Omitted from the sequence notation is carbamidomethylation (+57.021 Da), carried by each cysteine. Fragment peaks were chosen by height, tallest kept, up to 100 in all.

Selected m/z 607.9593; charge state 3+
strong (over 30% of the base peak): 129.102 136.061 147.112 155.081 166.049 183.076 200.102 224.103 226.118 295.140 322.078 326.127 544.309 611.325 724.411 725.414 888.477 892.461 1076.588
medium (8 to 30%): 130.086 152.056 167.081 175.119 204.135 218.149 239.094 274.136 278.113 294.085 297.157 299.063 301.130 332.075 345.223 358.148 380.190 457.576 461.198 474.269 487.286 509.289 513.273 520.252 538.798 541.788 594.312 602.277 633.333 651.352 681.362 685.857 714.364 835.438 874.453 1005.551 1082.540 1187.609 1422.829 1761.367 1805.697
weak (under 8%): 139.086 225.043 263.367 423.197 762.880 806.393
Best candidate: AQPGS(ph)PQALGGPHGPATAK
Confidence in the match: 0.99
Mods: phosphorylation on S5
Precursor error: -0.5 ppm
Explained intensity: 49%
Backbone bonds with an ion: 12 of 18
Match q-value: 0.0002
Protein: Caskin-1 (Caskin1, Q6P9K8)
Residues: 787-805
Neutral mass: 1820.856 Da
Order not shown by the fragments: A1-Q2, G4-S5, P6-Q7, G11-P12, P15-T17
Identified fragments:
  129.102 y1-H2O
  130.086 y1-NH3
  147.112 y1
  183.076 b2-NH3
  200.102 b2
  218.149 y2
  226.118 int GPA
  297.157 b3
  322.078 int PGS(ph)
  423.197 b5-H3PO4
  487.286 y5
  520.252 b6-H3PO4
  538.798 y12 2+
  544.309 y6
  594.312 y13-NH3 2+
  602.277 prec-NH3 3+
  651.352 y14 2+
  681.362 y7
  685.857 y15-H3PO4 2+
  714.364 y16-H3PO4 2+
  835.438 y9
  874.453 y10-H2O
  892.461 y10
  1005.551 y11
  1076.588 y12
  1187.609 y13-NH3

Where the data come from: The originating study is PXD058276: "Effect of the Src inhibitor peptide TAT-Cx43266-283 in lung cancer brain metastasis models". Material from Mus musculus was analysed. Lysis in 8 M urea/HEPES with phosphatase inhibitors, reduction with DTT, alkylation with iodoacetamide, immobilized trypsin digestion, AssayMAP Bravo desalting and TiO2 phosphopeptide enrichment; LC-MS/MS on a Q Exactive. Experimental condition: extract: phosphopeptides (titanium dioxide enrichment). The peptides come from proteins digested with trypsin. The instrument in this experiment was Q Exactive.